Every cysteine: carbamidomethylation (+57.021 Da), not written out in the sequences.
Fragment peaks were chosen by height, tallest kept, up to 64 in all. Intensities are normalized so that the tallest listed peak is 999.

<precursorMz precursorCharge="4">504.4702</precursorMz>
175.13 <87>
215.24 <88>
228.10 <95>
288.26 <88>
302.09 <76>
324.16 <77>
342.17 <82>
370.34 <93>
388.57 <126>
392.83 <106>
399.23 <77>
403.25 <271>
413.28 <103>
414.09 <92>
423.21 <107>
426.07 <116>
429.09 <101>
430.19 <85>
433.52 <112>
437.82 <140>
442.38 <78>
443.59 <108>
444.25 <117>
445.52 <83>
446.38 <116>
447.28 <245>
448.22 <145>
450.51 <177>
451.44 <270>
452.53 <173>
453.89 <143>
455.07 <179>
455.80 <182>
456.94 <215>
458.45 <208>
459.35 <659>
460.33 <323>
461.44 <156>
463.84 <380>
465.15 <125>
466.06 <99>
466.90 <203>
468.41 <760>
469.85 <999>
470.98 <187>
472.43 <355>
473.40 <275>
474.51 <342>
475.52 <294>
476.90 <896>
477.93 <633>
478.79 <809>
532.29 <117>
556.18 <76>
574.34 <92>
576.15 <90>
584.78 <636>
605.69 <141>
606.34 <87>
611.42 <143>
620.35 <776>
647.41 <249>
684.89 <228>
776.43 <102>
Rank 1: KHTDDLGDNDGAEDEDIR
Probability: 0.90
Runners-up: none close
PTMs: none | Precursor mass error: +0.3 ppm | Share of listed intensity explained: 18% | Cleavages seen: 8 of 17 | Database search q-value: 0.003 | Protein: Neuroligin-1 (Nlgn1, Q99K10) | Location: 170-187 | Organism: Mus musculus | Precursor neutral mass: 2013.852 Da
Interpreted peaks:
mz,ion
175.13,y(1) +R
288.26,y(2) +I
403.25,y(3) +D
532.29,y(4) +E
647.41,y(5) +D
324.16,y(5) 2+
776.43,y(6) +E
556.18,b(10) 2+
584.78,b(11) 2+ +G
620.35,b(12) 2+ +A
684.89,b(13) 2+ +E

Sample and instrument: Species listed for the study: Mus musculus and Rattus norvegicus. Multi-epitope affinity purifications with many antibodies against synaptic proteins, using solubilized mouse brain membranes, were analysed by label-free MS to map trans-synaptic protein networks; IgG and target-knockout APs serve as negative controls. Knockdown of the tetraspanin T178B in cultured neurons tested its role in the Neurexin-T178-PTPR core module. Recorded for this sample: material: brain membrane fraction; genotype: HA-NLGN1 knock-in; treatment: affinity purification with anti-HA-NLGN1; method: Orbitrap Elite, CID top10. Cleavage enzyme: trypsin. The fragment scans are low resolution (about ±0.5 m/z).